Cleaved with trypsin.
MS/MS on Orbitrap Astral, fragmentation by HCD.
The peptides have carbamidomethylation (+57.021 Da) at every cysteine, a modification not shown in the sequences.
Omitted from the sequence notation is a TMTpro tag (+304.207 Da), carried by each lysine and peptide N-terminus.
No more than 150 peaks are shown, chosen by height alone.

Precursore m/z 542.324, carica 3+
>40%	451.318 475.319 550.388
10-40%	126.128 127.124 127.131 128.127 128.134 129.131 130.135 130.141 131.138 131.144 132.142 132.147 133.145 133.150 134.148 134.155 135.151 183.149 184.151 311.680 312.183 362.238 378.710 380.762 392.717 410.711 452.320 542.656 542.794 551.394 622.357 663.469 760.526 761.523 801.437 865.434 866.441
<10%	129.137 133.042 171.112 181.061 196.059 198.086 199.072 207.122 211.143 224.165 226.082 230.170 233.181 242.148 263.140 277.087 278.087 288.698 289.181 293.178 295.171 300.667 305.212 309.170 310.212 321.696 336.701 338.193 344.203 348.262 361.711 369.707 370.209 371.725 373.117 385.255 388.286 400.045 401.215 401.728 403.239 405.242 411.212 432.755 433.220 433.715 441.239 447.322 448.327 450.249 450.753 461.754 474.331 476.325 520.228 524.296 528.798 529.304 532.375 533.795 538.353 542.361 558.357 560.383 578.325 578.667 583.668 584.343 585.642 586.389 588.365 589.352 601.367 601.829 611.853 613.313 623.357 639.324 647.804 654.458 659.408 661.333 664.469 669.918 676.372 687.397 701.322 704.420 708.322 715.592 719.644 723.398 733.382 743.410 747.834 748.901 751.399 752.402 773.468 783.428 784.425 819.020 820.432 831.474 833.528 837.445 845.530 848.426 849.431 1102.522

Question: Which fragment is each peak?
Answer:
451.318  y1 +K
550.388  y2 +V
663.469  y3 +I
760.526  y4 +P
380.762  y4++
362.238  b1 +G
475.319  b2 +I
622.357  b3 +M(+15.99)
751.399  b4 +E
865.434  b5 +N
532.375  y2-H2O
558.357  b3-CH4SO
687.397  b4-CH4SO
733.382  b4-H2O
801.437  b5-CH4SO
848.426  b5-NH3
447.322  a2
723.398  a4
837.445  a5
310.212  int(PIV)
305.212  whole tag
126.128  tag reporter
127.124  tag reporter
127.131  tag reporter
128.127  tag reporter
128.134  tag reporter
129.131  tag reporter
129.137  tag reporter
130.135  tag reporter
130.141  tag reporter
131.138  tag reporter
131.144  tag reporter
132.142  tag reporter
132.147  tag reporter
133.145  tag reporter
133.150  tag reporter
134.148  tag reporter
134.155  tag reporter
135.151  tag reporter
448.327  a2 M+1
452.320  y1 M+1
476.325  b2 M+1
551.394  y2 M+1
623.357  b3 M+1
664.469  y3 M+1
752.402  b4 M+1
761.523  y4 M+1
849.431  b5-NH3 M+1

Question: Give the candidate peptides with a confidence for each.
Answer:
#1 GIM(+15.99)ENPIVK [0.99]

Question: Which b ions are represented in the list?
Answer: b1, b2, b3, b4 and b5.